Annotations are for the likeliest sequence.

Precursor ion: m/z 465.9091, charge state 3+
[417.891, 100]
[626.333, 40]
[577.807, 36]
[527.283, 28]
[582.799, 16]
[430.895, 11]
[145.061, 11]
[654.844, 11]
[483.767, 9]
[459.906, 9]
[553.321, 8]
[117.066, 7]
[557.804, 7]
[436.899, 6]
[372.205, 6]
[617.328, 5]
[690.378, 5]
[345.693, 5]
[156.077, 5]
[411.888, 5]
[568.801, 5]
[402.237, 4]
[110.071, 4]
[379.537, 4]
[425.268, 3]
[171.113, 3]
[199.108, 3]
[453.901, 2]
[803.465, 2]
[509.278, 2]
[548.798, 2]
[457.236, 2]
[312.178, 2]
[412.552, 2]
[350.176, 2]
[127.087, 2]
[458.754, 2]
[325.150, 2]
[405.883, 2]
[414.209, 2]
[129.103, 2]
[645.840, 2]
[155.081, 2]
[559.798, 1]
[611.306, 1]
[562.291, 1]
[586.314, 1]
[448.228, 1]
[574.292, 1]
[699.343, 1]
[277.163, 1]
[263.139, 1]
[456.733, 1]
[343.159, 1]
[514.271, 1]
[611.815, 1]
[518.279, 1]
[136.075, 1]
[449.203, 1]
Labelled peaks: 110.07 Imm-H; 117.07 a2; 127.09 int(GP-CO); 136.08 Imm-Y; 145.06 b2; 155.08 int(GP); 156.08 y1; 171.11 int(PT-CO); 199.11 int(PT); 277.16 y4++; 312.18 y2; 325.15 b4-H2O; 343.16 b4; 345.69 y5++; 402.24 y6++; 417.89 y10+++; 436.90 y11+++; 449.20 int(PTSY); 459.91 precursor-H2O+++; 483.77 y7++; 518.28 y8-H2O++; 527.28 y8++; 553.32 y4; 562.29 int(PTSYL); 568.80 y9-H2O++; 577.81 y9++; 611.82 b11-H2O++; 617.33 y10-H2O++; 626.33 y10++; 645.84 y11-H2O++; 654.84 y11++; 690.38 y5; 699.34 int(PTSYLH); 803.47 y6
Top candidate: SGPTSYLHQIRH
How sure: firm
Mods: none | Precursor error: -0.0 ppm | Intensity explained: 80% | Cleavages seen: 10 of 11 | Precursor neutral mass: 1394.705 Da | Residues the ladder does not order: Q9-I10

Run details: Sample conditions: run type: standard. The fragmentation method was HCD. Material: synthetic peptides.